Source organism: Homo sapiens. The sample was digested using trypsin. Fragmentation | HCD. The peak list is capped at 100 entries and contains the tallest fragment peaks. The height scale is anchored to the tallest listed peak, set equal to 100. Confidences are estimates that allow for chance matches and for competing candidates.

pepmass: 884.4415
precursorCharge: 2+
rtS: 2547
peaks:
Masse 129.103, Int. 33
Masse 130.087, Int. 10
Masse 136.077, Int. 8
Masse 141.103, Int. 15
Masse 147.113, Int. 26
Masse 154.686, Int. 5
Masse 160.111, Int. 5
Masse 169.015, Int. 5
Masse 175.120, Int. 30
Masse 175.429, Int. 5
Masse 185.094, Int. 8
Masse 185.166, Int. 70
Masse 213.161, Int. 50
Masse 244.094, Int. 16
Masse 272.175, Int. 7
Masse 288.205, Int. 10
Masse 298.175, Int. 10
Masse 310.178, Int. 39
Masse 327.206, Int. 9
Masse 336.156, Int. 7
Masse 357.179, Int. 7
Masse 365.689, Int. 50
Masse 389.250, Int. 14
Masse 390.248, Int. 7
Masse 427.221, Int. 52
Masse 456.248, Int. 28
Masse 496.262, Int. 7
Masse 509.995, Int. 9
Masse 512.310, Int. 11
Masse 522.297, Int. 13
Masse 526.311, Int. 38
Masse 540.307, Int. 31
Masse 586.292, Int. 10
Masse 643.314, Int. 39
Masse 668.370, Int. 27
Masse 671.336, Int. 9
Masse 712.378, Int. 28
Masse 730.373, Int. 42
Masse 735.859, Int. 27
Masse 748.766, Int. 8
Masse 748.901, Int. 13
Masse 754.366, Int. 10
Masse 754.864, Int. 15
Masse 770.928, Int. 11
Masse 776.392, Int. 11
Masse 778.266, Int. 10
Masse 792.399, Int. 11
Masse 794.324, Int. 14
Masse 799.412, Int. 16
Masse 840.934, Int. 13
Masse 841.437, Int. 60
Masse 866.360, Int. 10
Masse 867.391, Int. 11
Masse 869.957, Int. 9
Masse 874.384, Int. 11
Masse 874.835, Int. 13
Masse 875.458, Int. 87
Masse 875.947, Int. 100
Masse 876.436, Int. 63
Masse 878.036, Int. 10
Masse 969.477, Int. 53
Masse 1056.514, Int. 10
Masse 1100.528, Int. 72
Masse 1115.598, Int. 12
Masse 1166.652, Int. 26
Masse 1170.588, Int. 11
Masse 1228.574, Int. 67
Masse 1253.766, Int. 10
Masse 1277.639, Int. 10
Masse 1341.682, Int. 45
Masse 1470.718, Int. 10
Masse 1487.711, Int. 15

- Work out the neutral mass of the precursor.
  1766.868 Da, where the mass equals 2 times (m/z − 1.00728).

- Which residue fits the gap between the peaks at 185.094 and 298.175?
  The residue mass of leucine or isoleucine (L/I) is 113.084, which matches the gap of 113.081.

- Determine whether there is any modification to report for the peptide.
  No, none to report.

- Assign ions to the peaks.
  - 175.120: y1
- 288.205: y2
- 389.250: y3
- 526.311: y4
- 712.378: y6
- 841.437: y7
- 969.477: y8
- 1100.528: y9
- 1228.574: y10
- 1341.682: y11
- 671.336: y11^2+
- 1470.718: y12
- 735.859: y12^2+
- 792.399: y13^2+
- 840.934: y14^2+
- 185.094: b2
- 298.175: b3
- 427.221: b4
- 540.307: b5
- 668.370: b6
- 799.412: b7
- 1056.514: b9
- 522.297: b5-H2O
- 512.310: a5
- 875.947: p-NH3^2+

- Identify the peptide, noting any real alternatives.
  * SPLELQMQEGEHTIR: very strong, 99%

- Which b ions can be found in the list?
  b2, b3, b4, b5, b6, b7 and b9.

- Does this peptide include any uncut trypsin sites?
  None.

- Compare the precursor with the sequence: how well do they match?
  The m/z calculates to 884.4383, so the error is +3.6 ppm.

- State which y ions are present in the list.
  y1, y2, y3, y4, y6, y7, y8, y9, y10, y11, y12, y13 and y14.